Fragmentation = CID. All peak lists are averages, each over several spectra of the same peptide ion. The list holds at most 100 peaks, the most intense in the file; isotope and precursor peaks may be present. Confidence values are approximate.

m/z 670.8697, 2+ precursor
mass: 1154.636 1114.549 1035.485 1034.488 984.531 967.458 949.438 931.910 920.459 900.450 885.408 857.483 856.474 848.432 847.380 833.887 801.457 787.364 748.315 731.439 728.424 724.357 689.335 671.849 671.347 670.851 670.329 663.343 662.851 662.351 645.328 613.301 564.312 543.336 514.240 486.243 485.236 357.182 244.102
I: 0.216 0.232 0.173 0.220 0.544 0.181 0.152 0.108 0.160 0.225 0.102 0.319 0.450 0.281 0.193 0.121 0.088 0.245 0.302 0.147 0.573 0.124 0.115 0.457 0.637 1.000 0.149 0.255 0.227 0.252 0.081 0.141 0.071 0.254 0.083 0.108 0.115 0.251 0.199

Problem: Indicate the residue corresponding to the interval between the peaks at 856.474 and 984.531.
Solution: The residue mass of glutamine (Q) is 128.059, which matches the gap of 128.057.

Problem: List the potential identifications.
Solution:
* WGIQQGQSVLPK, very high, 99%

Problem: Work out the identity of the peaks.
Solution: b(2) = 244.10 | b(3) = 357.18 | b(4) = 485.24 | y(5) = 543.34 | b(5) = 613.30 | prec-NH3^2 = 662.35 | prec-NH3^2 M+1 = 662.85 | prec-NH3^2 M+2 = 663.34 | prec^2 = 670.85 | prec^2 M+1 = 671.35 | prec^2 M+2 = 671.85 | y(7) = 728.42 | y(8) = 856.47 | y(8) M+1 = 857.48 | b(8) = 885.41 | b(9)-NH3 = 967.46 | y(9) = 984.53 | y(11) = 1154.64

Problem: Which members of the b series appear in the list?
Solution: b2, b3, b4, b5 and b8.

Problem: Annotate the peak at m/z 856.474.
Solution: The m/z 856.474 peak is y(8), meaning the last 8 residues (QGQSVLPK), charge 1+.

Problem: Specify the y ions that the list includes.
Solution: y5, y7, y8, y9 and y11.